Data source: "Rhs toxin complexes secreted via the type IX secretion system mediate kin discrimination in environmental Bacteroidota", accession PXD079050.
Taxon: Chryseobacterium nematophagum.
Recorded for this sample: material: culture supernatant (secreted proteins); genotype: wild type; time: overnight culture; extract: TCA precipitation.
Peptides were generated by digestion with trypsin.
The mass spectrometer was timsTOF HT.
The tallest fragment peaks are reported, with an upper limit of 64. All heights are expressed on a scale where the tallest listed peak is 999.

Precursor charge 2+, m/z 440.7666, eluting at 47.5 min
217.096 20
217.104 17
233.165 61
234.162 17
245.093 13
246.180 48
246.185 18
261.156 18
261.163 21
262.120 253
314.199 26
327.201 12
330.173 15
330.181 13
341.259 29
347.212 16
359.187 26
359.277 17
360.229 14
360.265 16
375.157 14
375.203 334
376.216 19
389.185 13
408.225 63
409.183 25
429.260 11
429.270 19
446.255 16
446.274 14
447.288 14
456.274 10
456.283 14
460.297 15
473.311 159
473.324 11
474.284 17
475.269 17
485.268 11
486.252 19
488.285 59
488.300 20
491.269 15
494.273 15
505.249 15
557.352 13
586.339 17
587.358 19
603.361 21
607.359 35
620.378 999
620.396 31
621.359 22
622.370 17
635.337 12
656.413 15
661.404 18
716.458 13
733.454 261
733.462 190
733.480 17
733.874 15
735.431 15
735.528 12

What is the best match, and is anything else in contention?
FIFNIVK [high, 95%]

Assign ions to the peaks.
a_2 = 233.165 | y_2 = 246.180 | b_2 = 261.163 | internal FN = 262.120 | internal NIV = 327.201 | internal IFN = 375.203 | b_3 = 408.225 | y_4-NH3 = 456.283 | y_4 = 473.311 | internal IFNI = 488.285 | b_4-NH3 = 505.249 | y_5-NH3 = 603.361 | y_5 = 620.378 | y_6 = 733.462